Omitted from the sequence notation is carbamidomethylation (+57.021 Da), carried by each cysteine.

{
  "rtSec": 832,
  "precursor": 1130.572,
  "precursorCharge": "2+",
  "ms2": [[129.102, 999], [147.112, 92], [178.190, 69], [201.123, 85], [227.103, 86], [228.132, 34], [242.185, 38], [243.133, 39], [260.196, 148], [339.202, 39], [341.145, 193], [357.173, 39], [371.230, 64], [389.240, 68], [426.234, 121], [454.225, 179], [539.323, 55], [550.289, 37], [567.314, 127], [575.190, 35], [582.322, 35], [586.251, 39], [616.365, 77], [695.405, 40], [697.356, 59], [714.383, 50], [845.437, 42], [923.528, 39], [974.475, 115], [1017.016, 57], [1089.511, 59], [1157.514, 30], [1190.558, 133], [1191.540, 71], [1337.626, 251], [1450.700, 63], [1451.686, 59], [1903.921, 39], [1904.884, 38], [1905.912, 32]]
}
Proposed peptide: DLKPENLLFTDENDNLEIK (confidence 99%)
Mods: none; Elemental formula: C99H158N24O36; Calculated mass: 2259.1271 Da; Intensity explained: 72%; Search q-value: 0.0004; Order not shown by the fragments: D1-K3, P4-N6, N13-D14, N15-L16
Ions assigned: y1-H2O (129.102), y1 (147.112), a2 (201.123), y2-H2O (242.185), y2 (260.196), b3-H2O (339.202), internal-PEN (341.145), y3-H2O (371.230), y3 (389.240), internal-PENLL (567.314), y5 (616.365), b6 (697.356), internal-PENLLF (714.383), y7 (845.437), b8 (923.528), y8 (974.475), y9 (1089.511), y10 (1190.558), y11 (1337.626), y12 (1450.700), y16 (1903.921)

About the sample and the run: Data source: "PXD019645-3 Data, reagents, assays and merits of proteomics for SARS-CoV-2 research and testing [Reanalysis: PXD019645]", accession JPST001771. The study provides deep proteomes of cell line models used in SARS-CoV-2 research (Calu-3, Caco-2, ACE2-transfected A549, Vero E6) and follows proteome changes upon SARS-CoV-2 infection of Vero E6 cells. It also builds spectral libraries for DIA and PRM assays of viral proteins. Sample conditions: material: cells. enzyme=trypsin. Source instrument: Orbitrap Fusion Lumos.